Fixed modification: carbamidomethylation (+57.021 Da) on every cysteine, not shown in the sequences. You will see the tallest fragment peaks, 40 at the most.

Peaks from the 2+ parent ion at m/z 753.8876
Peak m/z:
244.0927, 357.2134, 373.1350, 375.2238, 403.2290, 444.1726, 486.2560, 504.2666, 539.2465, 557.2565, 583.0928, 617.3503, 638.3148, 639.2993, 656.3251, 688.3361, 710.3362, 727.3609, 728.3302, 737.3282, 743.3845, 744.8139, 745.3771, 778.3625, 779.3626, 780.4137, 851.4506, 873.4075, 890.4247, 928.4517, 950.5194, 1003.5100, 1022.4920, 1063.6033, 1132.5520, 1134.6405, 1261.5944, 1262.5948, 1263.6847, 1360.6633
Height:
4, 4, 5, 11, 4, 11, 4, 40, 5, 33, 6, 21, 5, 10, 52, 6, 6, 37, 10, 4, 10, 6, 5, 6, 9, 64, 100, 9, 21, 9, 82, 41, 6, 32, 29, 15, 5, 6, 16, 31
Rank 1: DQEALVAYLEEVK
Certainty: 0.99
Modified residues: none | Chemical formula: C67H107N15O24 | Error: -0.5 ppm | Cleavages seen: 11 of 12 | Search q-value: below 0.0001 | Measured neutral mass: 1505.761 Da
Annotation: 375.2238 -> y3, 504.2666 -> y4, 617.3503 -> y5, 780.4137 -> y6, 851.4506 -> y7, 950.5194 -> y8, 1063.6033 -> y9, 1134.6405 -> y10, 1263.6847 -> y11, 244.0927 -> b2, 373.1350 -> b3, 444.1726 -> b4, 557.2565 -> b5, 656.3251 -> b6, 727.3609 -> b7, 890.4247 -> b8, 1003.5100 -> b9, 1132.5520 -> b10, 1261.5944 -> b11, 1360.6633 -> b12, 357.2134 -> y3-H2O, 486.2560 -> y4-H2O, 539.2465 -> b5-H2O, 638.3148 -> b6-H2O, 639.2993 -> b6-NH3, 710.3362 -> b7-NH3, 745.3771 -> p-NH3 2+, 1262.5948 -> b11 isotope

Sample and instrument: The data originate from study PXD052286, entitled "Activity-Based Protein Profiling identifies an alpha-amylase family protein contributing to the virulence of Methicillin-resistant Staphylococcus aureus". Species: Staphylococcus aureus. The sample: strain: USA300 JE2; material: cells; medium: tryptic soy agar with 100 mM MgCl2; time: 24 h growth; extract: streptavidin enrichment of probe-labelled proteins. Digest: trypsin. Mass spectrometer LTQ Orbitrap, fragmentation CID.